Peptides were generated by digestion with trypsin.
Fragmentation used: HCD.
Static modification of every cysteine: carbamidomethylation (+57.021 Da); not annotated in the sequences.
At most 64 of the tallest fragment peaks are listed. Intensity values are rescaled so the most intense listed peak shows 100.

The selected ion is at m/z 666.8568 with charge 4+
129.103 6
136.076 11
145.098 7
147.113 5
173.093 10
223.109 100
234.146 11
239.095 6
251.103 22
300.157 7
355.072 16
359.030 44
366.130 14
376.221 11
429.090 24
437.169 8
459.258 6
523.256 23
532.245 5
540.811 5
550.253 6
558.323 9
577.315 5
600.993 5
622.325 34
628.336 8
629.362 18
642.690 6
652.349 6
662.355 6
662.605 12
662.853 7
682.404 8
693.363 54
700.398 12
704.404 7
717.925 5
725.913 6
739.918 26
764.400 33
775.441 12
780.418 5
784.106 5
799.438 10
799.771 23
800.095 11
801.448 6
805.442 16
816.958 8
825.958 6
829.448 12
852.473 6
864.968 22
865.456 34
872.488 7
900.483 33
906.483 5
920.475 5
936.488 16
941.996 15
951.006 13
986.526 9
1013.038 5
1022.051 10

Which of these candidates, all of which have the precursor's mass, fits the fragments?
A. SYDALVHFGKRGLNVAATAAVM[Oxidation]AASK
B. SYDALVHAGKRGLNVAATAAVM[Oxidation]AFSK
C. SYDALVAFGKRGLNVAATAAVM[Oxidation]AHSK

The answer is A.

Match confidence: high, 99%
Matched peaks: 223.109 = a(2) | 693.363 = y(7) | 865.456 = y(9) | 622.325 = y(6) | 900.483 = b(17)++ | 764.400 = y(8) | 523.256 = y(5) | 251.103 = b(2) | 864.968 = b(16)++ | 629.362 = y(7)-CH4SO | 805.442 = y(24)+++ | 936.488 = y(10) | 941.996 = b(18)-H2O++ | 366.130 = b(3) | 951.006 = b(18)++ | 662.605 = precursor-NH3++++ | 829.448 = b(15)++ | 700.398 = y(8)-CH4SO | 234.146 = y(2) | 376.221 = y(4) | 136.076 = immonium Y | 173.093 = int(AT) | 1022.051 = b(20)++ | 558.323 = y(6)-CH4SO | 986.526 = b(19)++ | 437.169 = b(4) | 662.853 = precursor-NH3++++ isotope | 145.098 = int(AT-CO) | 872.488 = y(10)-CH4SO | 300.157 = int(DAL) | 459.258 = y(5)-CH4SO | 801.448 = y(9)-CH4SO | 662.355 = precursor-H2O++++ | 129.103 = y(1)-H2O | 550.253 = b(5) | 1013.038 = b(20)-H2O++ | 532.245 = b(5)-H2O | 147.113 = y(1)